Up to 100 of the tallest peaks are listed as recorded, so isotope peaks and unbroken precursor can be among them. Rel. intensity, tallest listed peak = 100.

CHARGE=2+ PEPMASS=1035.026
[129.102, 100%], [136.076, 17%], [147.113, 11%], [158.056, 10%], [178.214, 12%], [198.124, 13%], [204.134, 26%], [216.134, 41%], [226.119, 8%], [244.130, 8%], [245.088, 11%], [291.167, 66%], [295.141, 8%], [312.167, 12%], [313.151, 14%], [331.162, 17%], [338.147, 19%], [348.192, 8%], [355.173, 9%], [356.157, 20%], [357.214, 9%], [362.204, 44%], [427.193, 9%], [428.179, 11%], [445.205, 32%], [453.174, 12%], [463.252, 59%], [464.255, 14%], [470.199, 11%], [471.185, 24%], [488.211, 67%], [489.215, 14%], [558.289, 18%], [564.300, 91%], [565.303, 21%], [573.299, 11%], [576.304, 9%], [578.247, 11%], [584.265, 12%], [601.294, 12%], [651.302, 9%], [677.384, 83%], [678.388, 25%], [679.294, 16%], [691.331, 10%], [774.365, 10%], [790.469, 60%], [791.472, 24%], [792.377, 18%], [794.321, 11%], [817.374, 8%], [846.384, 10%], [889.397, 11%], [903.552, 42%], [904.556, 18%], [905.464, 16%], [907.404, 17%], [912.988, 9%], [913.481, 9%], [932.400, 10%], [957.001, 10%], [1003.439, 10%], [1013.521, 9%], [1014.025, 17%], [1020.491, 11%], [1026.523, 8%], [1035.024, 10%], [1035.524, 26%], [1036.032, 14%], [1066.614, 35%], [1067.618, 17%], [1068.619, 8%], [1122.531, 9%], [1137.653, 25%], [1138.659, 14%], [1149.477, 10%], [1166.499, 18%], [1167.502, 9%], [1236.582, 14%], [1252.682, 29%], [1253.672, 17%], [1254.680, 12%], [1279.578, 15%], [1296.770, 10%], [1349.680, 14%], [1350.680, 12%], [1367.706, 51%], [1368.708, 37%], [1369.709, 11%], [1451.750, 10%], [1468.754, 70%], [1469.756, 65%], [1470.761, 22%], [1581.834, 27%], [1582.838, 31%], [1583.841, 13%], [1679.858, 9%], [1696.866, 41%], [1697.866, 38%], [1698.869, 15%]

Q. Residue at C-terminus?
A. K (lysine).

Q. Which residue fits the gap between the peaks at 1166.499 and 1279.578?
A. For a gap of 113.079, the match is leucine or isoleucine (L/I), with residue mass 113.084.

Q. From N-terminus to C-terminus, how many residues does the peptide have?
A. 19 amino acid residues.

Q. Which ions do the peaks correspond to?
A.
- y1 +K, 147.113
- y2 +G, 204.134
- y3 +S, 291.167
- y4 +A, 362.204
- y5 +T, 463.252
- y6 +T, 564.300
- y7 +L, 677.384
- y8 +L, 790.469
- y9 +L, 903.552
- y10 +Y, 1066.614
- y11 +A, 1137.653
- y12 +D, 1252.682
- y13 +D, 1367.706
- y14 +T, 1468.754
- y15 +L, 1581.834
- y16 +D, 1696.866
- y17^2+ +K, 912.988
- b5, 601.294
- b8 +TDD, 932.400
- b9 +A, 1003.439
- b10 +Y, 1166.499
- b11 +L, 1279.578
- y1-18, 129.102
- y13-18, 1349.680
- y14-17, 1451.750
- y16-17, 1679.858
- b5-17, 584.265
- b10-17, 1149.477
- precursor^2+, 1035.024
- SK-18 internal, 198.124
- SK internal, 216.134
- KD internal, 244.130
- SKD-18 internal, 313.151
- SKD internal, 331.162
- AYL internal, 348.192
- KDL internal, 357.214
- immonium Y, 136.076
- y5 isotope, 464.255
- y6 isotope, 565.303
- y7 isotope, 678.388
- y8 isotope, 791.472
- y9 isotope, 904.556
- y17^2+ isotope, 913.481
- y10 isotope, 1067.618
- y10 2nd isotope, 1068.619
- y11 isotope, 1138.659
- b10 isotope, 1167.502
- y12 isotope, 1253.672
- y12 2nd isotope, 1254.680
- y13-18 isotope, 1350.680
- y13 isotope, 1368.708
- y13 2nd isotope, 1369.709
- y14 isotope, 1469.756
- y14 2nd isotope, 1470.761
- y15 isotope, 1582.838
- y15 2nd isotope, 1583.841
- y16 isotope, 1697.866
- y16 2nd isotope, 1698.869

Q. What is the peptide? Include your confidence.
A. (+42.01)-N(+0.98)SKDLTDDAYLLLTTASGK (prob. 0.90)

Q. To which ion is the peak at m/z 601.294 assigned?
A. That's b5 at m/z 601.294, in other words the first 5 residues (NSKDL), charge 1+.

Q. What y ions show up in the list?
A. y1, y2, y3, y4, y5, y6, y7, y8, y9, y10, y11, y12, y13, y14, y15, y16 and y17.

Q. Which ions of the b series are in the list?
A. b5, b8, b9, b10 and b11.